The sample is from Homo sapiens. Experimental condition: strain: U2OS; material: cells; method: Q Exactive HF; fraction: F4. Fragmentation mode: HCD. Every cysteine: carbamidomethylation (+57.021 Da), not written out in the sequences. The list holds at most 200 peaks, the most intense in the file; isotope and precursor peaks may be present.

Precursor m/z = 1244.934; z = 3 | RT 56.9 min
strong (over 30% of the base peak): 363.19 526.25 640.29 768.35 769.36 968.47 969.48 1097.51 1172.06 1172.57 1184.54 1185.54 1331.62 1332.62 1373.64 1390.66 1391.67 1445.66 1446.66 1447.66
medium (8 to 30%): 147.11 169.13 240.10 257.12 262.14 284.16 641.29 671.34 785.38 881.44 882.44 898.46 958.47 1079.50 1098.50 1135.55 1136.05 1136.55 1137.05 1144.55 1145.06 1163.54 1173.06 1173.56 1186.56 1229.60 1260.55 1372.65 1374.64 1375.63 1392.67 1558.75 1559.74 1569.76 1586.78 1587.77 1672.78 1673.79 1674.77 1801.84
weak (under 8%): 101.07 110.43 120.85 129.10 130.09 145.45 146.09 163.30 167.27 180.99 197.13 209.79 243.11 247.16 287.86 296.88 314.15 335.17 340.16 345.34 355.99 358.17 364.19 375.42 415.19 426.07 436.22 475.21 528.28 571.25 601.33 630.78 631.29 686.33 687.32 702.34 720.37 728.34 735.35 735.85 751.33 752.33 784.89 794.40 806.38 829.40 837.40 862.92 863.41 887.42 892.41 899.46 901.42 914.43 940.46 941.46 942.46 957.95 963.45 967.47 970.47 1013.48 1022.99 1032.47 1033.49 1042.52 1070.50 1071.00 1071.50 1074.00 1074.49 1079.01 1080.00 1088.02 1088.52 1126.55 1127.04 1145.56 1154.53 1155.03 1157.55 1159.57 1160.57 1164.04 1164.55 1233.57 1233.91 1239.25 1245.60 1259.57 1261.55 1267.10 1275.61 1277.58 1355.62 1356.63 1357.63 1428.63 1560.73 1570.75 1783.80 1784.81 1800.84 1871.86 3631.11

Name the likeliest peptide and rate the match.
(+42.01)-SERLSSAKTDCLPVSSTAQNINFSESIQNYTDK
Certainty: 0.98

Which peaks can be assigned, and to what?
1445.66 -> y12 | 1184.54 -> y10 | 1446.66 -> y12+i | 968.47 -> y8 | 768.35 -> y6 | 1172.57 -> y21²⁺+i | 363.19 -> y3 | 1185.54 -> y10+i | 640.29 -> y5 | 1390.66 -> b12 | 1373.64 -> b12-NH3 | 1331.62 -> y11 | 1172.06 -> y21²⁺ | 1332.62 -> y11+i | 526.25 -> y4 | 1447.66 -> y12+2i | 1097.51 -> y9 | 1391.67 -> b12+i | 769.36 -> y6+i | 969.48 -> y8+i | 1374.64 -> b12-NH3+i | 1673.79 -> y14+i | 881.44 -> y7 | 1559.74 -> y28²⁺ | 1672.78 -> y14 | 785.38 -> b14-NH3²⁺ | 1558.75 -> y13 | 1372.65 -> b12-H2O | 1136.55 -> b21-H2O²⁺+2i | 641.29 -> y5+i | 262.14 -> y2 | 284.16 -> internal PVS | 1144.55 -> b21²⁺ | 1137.05 -> b21-H2O²⁺+3i | 958.47 -> b18-NH3²⁺ | 1079.50 -> y9-H2O | 1163.54 -> y21-NH3²⁺ | 1136.05 -> b21-H2O²⁺+i | 1392.67 -> b12+2i | 882.44 -> y7+i | 1186.56 -> y10+2i | 1260.55 -> b11-NH3 | 1569.76 -> b14-NH3 | 169.13 -> internal PV-CO | 1135.55 -> b21-H2O²⁺ | 1586.78 -> b14 | 147.11 -> y1 | 1164.04 -> y21-NH3²⁺+i | 1088.02 -> b20²⁺ | 1428.63 -> y12-NH3 | 751.33 -> y6-NH3 | 130.09 -> y1-NH3 | 364.19 -> y3+i | 1871.86 -> y16 | 1088.52 -> b20²⁺+i | 1784.81 -> y15-NH3+i | 1239.25 -> p-NH3³⁺ | 1164.55 -> y21-NH3²⁺+2i | 1259.57 -> b11-H2O | 1783.80 -> y15-NH3 | 957.95 -> b18-H2O²⁺ | 892.41 -> y15-NH3²⁺ | 1570.75 -> b14-NH3+i | 197.13 -> internal PV | 702.34 -> b6 | 752.33 -> y6-NH3+i | 1079.01 -> b20-H2O²⁺ | 735.85 -> b13-NH3²⁺ | 1261.55 -> b11-NH3+i | 129.10 -> y1-H2O | 1277.58 -> b11 | 1800.84 -> y15 | 415.19 -> b3 | 630.78 -> b11-NH3²⁺ | 243.11 -> internal QN | 1074.00 -> y19²⁺ | 784.89 -> b14-H2O²⁺ | 528.28 -> b4 | 314.15 -> internal AQN | 687.32 -> b12-NH3²⁺ | 631.29 -> b11-NH3²⁺+i | 735.35 -> b13-H2O²⁺ | 101.07 -> immonium Q